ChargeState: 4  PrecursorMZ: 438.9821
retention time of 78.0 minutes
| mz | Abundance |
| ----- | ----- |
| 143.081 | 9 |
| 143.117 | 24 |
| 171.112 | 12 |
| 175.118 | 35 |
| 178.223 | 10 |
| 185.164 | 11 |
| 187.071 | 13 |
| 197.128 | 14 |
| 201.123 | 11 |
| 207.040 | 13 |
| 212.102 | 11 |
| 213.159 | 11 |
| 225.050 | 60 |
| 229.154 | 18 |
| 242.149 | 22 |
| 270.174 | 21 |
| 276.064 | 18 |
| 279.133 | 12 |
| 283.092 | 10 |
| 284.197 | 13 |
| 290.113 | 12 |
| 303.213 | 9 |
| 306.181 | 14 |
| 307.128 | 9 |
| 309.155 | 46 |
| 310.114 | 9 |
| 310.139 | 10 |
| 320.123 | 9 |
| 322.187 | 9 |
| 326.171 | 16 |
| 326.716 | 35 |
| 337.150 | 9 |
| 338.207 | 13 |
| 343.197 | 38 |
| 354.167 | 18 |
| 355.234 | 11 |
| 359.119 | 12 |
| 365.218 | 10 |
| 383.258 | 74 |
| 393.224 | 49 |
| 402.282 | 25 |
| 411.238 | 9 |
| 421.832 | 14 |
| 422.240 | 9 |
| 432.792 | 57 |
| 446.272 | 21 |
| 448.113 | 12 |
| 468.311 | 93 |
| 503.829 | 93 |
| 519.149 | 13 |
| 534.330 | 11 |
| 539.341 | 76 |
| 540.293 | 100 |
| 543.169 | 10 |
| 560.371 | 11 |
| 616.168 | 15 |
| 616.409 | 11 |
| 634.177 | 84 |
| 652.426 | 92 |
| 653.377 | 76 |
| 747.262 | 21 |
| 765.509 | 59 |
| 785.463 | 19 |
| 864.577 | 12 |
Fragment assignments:
175.12 → y1 +R
303.21 → y2 +K
402.28 → y3 +V
539.34 → y4 +H
270.17 → y4++
652.43 → y5 +L
326.72 → y5++
765.51 → y6 +I
383.26 → y6++
864.58 → y7 +V
432.79 → y7++
468.31 → y8++ +A
503.83 → y9++ +A
560.37 → y10++ +L
187.07 → b2 +AD
359.12 → b4 +GD
519.15 → b5 +C(cam)
634.18 → b6 +D
747.26 → b7 +L
616.17 → b6-H2O
143.08 → int(AA)
143.12 → int(AV-CO)
171.11 → int(AV)
185.16 → int(VI-CO)
213.16 → int(VI)
242.15 → int(AAV)
276.06 → int(DC(cam))
284.20 → int(AVI)
355.23 → int(LAAV)
448.11 → int(DGDC(cam))
Candidate sequences:
- ADGDC(cam)DLAAVILHVKR (confidence 99%)
PTMs: carbamidomethylation on C5 | Molecular formula: C74H125N23O24S | Calculated monoisotopic mass: 1751.8989 Da | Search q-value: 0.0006 | Protein: C-C motif chemokine 28 (CCL28, Q9NRJ3) | Location: 54-69 | Protein's organism: Homo sapiens | Observed mass: 1751.899 Da

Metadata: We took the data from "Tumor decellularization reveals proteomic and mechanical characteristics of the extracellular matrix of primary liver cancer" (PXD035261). Species sampled: Homo sapiens. Digestion: trypsin. The fragmentation method was HCD, and the measurements were made on Orbitrap Fusion Lumos.